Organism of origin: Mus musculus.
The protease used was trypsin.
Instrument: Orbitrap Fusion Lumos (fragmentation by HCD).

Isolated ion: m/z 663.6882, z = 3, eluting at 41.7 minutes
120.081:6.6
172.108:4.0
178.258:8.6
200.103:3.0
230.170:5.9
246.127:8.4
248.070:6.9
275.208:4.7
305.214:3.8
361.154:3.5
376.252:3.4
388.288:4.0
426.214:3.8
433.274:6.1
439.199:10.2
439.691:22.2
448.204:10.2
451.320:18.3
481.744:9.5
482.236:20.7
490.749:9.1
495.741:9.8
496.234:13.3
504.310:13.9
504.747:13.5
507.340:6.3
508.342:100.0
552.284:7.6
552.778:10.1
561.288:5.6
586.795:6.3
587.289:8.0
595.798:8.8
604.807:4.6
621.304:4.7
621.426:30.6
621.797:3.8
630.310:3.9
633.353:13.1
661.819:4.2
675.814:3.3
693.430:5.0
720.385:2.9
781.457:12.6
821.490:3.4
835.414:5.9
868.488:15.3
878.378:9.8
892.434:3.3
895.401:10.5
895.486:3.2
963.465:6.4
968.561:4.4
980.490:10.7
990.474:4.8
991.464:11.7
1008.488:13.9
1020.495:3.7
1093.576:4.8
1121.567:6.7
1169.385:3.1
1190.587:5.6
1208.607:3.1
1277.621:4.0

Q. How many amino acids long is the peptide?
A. Peptide length = 15 residues.

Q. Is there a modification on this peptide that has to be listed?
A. Yes, this peptide carries carbamidomethylation on C12 and a TMTpro tag on K15.

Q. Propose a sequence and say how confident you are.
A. QASHREEGILSC[Carbamidomethyl]IGK[TMTpro] [high]

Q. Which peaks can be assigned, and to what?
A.
451.320  y1+
508.342  y2+
621.426  y3+
781.457  y4+
868.488  y5+
895.486  y13++
200.103  b2+
895.401  b8+
448.204  b8++
1008.488  b9+
504.747  b9++
1121.567  b10+
561.288  b10++
1208.607  b11+
604.807  b11++
878.378  b8-NH3+
439.199  b8-H2O++
439.691  b8-NH3++
990.474  b9-H2O+
991.464  b9-NH3+
495.741  b9-H2O++
496.234  b9-NH3++
552.284  b10-H2O++
552.778  b10-NH3++
1190.587  b11-H2O+
595.798  b11-H2O++
675.814  b12-H2O++
172.108  a2+
980.490  a9+
1093.576  a10+
248.070  SC[Carbamidomethyl] internal
361.154  LSC[Carbamidomethyl] internal
305.214  intact tag